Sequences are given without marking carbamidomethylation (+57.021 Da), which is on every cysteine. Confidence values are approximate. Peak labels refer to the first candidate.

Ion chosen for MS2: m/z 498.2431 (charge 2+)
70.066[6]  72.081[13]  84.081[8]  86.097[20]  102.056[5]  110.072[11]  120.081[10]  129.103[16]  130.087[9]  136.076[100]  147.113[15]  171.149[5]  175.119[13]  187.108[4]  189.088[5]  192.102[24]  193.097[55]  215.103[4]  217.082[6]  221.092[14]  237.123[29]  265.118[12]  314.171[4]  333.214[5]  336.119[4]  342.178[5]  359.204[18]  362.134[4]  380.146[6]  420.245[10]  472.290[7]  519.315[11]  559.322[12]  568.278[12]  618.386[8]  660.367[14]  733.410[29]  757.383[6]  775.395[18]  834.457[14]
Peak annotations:
70.07: imm. P
86.10: imm. L/I
136.08: imm. Y
175.12: y1
189.09: int TS
193.10: a2
217.08: int DT
221.09: b2
336.12: b3
342.18: y3-NH3
359.20: y3
362.13: int YDT-H2O
380.15: int YDT
472.29: y4
559.32: y5
660.37: y6
757.38: y7-H2O
775.40: y7
Plausible peptides:
- GYDTSLPSR (very strong, 99%)
PTMs: none
Chemical formula: C42H66N12O16
Error: -0.3 ppm
Backbone bonds with an ion: 6 of 8
Precursor neutral mass: 994.472 Da

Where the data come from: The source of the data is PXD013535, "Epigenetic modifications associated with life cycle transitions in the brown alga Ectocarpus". This one is from Ectocarpus siliculosus. Experimental condition: strain: Ec32; material: histones from isolated nuclei; extract: acid-extracted histones, SDS-PAGE gel band, protease digest. The digestion used trypsin. Fragmentation by HCD; spectra measured on Q Exactive HF-X.